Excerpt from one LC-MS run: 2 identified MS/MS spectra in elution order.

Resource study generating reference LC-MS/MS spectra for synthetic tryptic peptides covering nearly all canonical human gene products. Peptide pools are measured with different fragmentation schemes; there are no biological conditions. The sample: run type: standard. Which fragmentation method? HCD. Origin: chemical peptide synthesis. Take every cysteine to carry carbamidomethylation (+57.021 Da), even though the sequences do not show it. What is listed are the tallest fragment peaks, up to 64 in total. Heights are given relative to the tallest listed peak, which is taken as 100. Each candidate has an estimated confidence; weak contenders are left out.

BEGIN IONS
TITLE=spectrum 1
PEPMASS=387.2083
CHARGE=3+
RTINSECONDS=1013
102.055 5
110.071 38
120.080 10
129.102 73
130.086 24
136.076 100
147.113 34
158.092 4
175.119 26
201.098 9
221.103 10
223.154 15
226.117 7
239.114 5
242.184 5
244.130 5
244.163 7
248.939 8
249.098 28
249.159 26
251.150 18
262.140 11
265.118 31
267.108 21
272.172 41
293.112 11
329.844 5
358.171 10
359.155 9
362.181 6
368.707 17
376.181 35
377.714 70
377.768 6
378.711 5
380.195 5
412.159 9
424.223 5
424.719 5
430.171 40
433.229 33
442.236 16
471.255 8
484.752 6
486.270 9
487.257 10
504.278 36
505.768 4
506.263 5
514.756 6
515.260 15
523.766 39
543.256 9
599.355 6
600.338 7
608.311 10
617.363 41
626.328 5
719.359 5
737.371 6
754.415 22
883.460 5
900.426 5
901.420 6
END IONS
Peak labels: 147.113 y1, 262.140 y2, 376.181 y3, 504.278 y4, 617.363 y5, 754.415 y6, 377.714 y6 2+, 883.460 y7, 442.236 y7 2+, 523.766 y8 2+, 543.256 b4, 129.102 y1-H2O, 130.086 y1-NH3, 244.130 y2-H2O, 358.171 y3-H2O, 359.155 y3-NH3, 486.270 y4-H2O, 487.257 y4-NH3, 599.355 y5-H2O, 600.338 y5-NH3, 368.707 y6-H2O 2+, 433.229 y7-H2O 2+, 514.756 y8-H2O 2+, 515.260 y8-NH3 2+, 249.159 a2, 223.154 int. HI-CO, 239.114 int. EH-CO, 242.184 int. IK, 249.098 int. EH-H2O, 251.150 int. HI, 265.118 int. YE-CO, 267.108 int. EH, 293.112 int. YE, 362.181 int. EHI-H2O, 380.195 int. EHI, 412.159 int. YEH-H2O, 430.171 int. YEH, 471.255 int. IKND, 102.055 imm. E, 110.071 imm. H, 136.076 imm. Y
Putative IDs:
1. LYEHIKNDK: confident
Modified residues: none
Elemental formula: C52H82N14O16
Calculated monoisotopic mass: 1158.6033 Da
Residues the ladder does not order: none

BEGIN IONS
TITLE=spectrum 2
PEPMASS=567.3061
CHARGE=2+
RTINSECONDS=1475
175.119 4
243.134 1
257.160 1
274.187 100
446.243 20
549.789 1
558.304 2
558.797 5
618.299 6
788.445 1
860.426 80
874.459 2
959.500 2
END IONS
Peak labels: 175.119 y1, 274.187 y2, 446.243 y7 2+, 243.134 b2, 860.426 b7, 959.500 b8, 257.160 y2-NH3, 874.459 y7-NH3, 558.304 p-H2O 2+, 558.797 p-NH3 2+
Putative IDs:
1. LEARFQDVR: probable
Modified residues: none
Elemental formula: C49H80N16O15
Calculated monoisotopic mass: 1132.5989 Da
Residues the ladder does not order: L1-E2, A3-D7